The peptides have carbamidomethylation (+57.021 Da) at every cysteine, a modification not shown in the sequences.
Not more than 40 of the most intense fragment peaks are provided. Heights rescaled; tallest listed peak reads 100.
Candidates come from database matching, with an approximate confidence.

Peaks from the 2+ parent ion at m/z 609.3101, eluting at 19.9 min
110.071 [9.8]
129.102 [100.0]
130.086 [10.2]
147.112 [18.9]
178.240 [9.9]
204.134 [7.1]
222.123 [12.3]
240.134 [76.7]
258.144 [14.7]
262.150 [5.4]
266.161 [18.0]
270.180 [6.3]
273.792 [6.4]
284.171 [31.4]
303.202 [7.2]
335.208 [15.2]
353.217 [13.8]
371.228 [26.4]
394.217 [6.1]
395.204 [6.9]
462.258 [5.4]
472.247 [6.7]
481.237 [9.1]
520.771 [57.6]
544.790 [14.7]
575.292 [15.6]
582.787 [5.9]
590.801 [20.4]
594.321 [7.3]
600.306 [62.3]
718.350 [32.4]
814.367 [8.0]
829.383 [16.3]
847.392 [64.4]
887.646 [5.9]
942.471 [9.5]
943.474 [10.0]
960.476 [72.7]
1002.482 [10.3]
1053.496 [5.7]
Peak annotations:
* 147.112 = y1+ +K
* 284.171 = y2+ +H
* 575.292 = y4+ +YQ
* 718.350 = y5+ +E(+14.02)
* 847.392 = y6+ +E
* 960.476 = y7+ +L
* 544.790 = y8++ +K
* 258.144 = b2+ +EK
* 371.228 = b3+ +L
* 129.102 = y1-H2O+
* 130.086 = y1-NH3+
* 266.161 = y2-H2O+
* 394.217 = y3-H2O+
* 395.204 = y3-NH3+
* 829.383 = y6-H2O+
* 942.471 = y7-H2O+
* 240.134 = b2-H2O+
* 353.217 = b3-H2O+
* 1053.496 = b8-H2O+
* 600.306 = precursor-H2O++
* 110.071 = immonium H
* 943.474 = y7-H2O+ 13C
Proposed peptide: EKLEE(+14.02)YQHK
Chance of being right: 0.90
Modified residues: methylation on E5 | Precursor error: -2.6 ppm | Matched intensity: 75% | Bonds covered: 7 of 8 | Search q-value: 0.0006 | Order not shown by the fragments: Y6-Q7

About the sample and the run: Sampled organism(s): Prevotella intermedia ATCC 25611 = DSM 20706. Sample conditions: strain: ATCC 25611; medium: brain-heart infusion and tryptic soy broth with hemin, vitamin K and cysteine; time: 24 h growth. Proteins were digested with trypsin. Instrument used: Orbitrap Fusion Lumos. Fragmentation used: HCD.